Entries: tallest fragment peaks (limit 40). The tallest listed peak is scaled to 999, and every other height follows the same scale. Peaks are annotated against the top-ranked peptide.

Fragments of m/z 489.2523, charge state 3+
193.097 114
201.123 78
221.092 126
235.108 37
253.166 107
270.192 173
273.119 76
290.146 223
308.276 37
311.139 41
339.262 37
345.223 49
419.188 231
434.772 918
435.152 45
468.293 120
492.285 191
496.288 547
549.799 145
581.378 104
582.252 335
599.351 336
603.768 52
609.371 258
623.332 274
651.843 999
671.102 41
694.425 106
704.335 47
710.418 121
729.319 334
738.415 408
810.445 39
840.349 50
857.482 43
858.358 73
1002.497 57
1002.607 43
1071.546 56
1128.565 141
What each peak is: {"290.146": "y2 +DR", "599.351": "y5 +PVI", "434.772": "y7++ +IR", "492.285": "y8++ +D", "549.799": "y9++ +D", "623.332": "y10++ +F", "651.843": "y11++ +G", "221.092": "b2 +YG", "273.119": "y2-NH3", "193.097": "a2", "270.192": "int. IR", "435.152": "int. GFDD"}
Best candidate: YGFDDIRPVIDR 99%
Modifications: none; Elemental formula: C66H100N18O20; Calculated monoisotopic mass: 1464.7361 Da; Error: -0.7 ppm; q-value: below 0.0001; Organism: Chlorobaculum tepidum; Order not fixed by the main ion series: I6-R7, P8-I10, D11-R12

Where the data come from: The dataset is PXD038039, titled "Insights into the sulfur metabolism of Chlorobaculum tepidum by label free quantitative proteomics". The origin of the sample is Chlorobaculum tepidum TLS. For digestion, trypsin was used. Fragmentation = HCD.